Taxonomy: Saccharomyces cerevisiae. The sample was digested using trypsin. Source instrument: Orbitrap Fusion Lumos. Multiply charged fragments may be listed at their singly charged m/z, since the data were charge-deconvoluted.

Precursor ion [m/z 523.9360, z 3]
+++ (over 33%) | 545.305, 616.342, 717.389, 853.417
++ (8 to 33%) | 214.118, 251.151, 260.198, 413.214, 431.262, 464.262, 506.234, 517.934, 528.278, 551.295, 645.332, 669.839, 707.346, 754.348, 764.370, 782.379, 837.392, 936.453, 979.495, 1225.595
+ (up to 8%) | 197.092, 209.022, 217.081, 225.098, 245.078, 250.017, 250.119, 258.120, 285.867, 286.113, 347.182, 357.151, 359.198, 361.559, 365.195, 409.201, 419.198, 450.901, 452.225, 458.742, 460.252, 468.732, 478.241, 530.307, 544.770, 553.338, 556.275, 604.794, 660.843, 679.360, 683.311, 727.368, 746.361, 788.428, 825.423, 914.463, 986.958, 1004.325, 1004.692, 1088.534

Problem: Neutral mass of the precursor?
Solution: 1568.786 Da; that is (m/z − 1.00728) times 3.

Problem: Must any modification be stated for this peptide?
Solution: No.

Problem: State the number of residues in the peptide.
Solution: Residues: 16.

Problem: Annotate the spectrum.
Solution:
mz,ion
260.198,y2 +IK
431.262,y4 +GN
545.305,y5 +N
616.342,y6 +A
717.389,y7 +T
359.198,y7^2
788.428,y8 +A
214.118,b2 +VN
464.262,b4 +IH
551.295,b5 +S
782.379,b8 +SSG
853.417,b9 +A
528.278,y5-NH3
914.463,y10-H2O
1088.534,y12-H2O
544.770,y12-H2O^2
1225.595,y13-H2O
669.839,y14-H2O^2
197.092,b2-NH3
707.346,b7-H2O
764.370,b8-H2O
936.453,b10-H2O
468.732,b10-H2O^2
825.423,a9
517.934,precursor-H2O^3
225.098,int HS
251.151,int IH
286.113,int NGN
357.151,int ANGN
365.195,int NIH
452.225,int NIHS

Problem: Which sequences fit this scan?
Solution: VNIHSSSGATANGNIK
ID confidence: near certain, 99%

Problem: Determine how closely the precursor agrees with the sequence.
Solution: Against the calculated m/z of 523.9375, the error is -2.9 ppm.

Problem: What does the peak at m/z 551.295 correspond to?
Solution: Peak m/z 551.295 -> b5: the first 5 residues (VNIHS), charge 1+.

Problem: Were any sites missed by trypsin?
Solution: The peptide contains none.

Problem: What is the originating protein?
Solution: Protein SLF1 (SLF1, Q12034), residues 153 to 168.